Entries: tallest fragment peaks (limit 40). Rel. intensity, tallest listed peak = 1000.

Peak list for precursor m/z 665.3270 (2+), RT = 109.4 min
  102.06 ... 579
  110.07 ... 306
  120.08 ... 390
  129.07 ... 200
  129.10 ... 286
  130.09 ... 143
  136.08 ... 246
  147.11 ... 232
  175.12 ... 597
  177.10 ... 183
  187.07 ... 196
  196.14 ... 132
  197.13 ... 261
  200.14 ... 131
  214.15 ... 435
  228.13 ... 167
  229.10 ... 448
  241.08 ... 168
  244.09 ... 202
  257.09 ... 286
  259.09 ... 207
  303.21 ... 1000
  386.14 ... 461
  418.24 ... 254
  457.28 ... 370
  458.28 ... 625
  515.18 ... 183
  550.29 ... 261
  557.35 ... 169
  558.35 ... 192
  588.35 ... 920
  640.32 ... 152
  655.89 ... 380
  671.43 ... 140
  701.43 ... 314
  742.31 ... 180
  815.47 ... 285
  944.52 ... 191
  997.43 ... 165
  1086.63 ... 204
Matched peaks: y1 +R = 175.12, y2 +K = 303.21, y3 +D = 418.24, y5 +GI = 588.35, y6 +L = 701.43, y7 +N = 815.47, y8 +E = 944.52, b2 +C(pyrocam)L = 257.09, b3 +E = 386.14, b4 +E = 515.18, b6 +NL = 742.31, a2 = 229.10, NL-CO internal = 200.14, NL internal = 228.13, EE-H2O internal = 241.08, EN internal = 244.09, EE internal = 259.09, immonium E = 102.06
Sequences that fit:
1. C(pyrocam)LEENLGIDKR: fair, 75%
2. something unlisted: speculative, 25%
Precursor neutral mass: 1328.639 Da

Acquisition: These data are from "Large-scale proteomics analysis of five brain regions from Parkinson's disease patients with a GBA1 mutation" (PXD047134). Organism(s): Homo sapiens. Sample details: material: brain tissue; clinical group: idiopathic Parkinson's disease. Proteolysis was carried out with trypsin. Data were collected with HCD fragmentation on Q Exactive HF.